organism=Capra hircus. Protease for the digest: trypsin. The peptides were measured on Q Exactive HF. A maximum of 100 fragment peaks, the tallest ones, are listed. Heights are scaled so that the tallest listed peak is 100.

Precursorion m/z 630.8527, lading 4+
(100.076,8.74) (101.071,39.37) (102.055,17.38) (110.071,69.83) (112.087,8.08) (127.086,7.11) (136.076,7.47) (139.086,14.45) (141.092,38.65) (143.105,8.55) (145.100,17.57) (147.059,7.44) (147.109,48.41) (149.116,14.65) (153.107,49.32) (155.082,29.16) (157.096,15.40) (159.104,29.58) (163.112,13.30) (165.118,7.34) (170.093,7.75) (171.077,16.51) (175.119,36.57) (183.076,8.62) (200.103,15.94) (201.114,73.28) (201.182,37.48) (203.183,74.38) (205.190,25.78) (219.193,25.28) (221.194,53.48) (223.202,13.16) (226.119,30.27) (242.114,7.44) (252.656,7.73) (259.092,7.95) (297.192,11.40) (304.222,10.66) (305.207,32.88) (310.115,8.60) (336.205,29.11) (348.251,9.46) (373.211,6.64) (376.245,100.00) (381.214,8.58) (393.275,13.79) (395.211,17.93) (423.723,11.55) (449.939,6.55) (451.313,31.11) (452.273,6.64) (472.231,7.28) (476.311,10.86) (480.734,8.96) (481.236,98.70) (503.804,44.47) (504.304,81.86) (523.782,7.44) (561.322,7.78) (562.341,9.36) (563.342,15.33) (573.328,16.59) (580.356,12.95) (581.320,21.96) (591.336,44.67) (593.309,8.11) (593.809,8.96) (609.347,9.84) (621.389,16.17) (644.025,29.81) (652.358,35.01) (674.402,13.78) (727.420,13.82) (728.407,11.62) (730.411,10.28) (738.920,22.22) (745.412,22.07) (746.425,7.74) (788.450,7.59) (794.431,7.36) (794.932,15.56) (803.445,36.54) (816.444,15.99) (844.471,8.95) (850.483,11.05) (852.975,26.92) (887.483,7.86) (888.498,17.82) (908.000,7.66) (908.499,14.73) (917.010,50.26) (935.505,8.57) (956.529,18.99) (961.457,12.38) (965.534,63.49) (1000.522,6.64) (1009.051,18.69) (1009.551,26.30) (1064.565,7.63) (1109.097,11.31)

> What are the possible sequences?
[+304.2054]-AQSPGAVEEILDRENK[+304.2054]R
Match confidence: 99%
Could also be: -

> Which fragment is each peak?
376.245 b1+
504.304 b2+
965.534 y14++
917.010 y13++
591.336 b3+
503.804 y5++
101.071 immonium Q
175.119 y1+
803.445 y10++
226.119 internal PGA
644.025 y14+++
336.205 y5+++
852.975 y11++
1009.551 y15++ isotope
738.920 y9++
745.412 b5+
956.529 y14-H2O++
1009.051 y15++
888.498 y12++
102.055 immonium E
573.328 b3-H2O+
816.444 b6+
794.932 y10-NH3++
563.342 a3+
908.499 y13-NH3++
674.402 y8++
476.311 a2+
730.411 y9-NH3++
609.347 y7-NH3++
348.251 a1+
844.471 y11-NH3++
112.087 immonium R-NH3
561.322 y6++
908.000 y13-H2O++
1064.565 y16-NH3++
788.450 a6+
242.114 internal SPG
794.431 y10-H2O++
1000.522 y15-NH3++
449.939 y8+++

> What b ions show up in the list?
b1, b2, b3, b5 and b6.

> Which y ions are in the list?
y1, y5, y6, y8, y9, y10, y11, y12, y13, y14 and y15.

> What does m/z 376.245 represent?
m/z 376.245 is b1+: the first residue (A), charge 1+.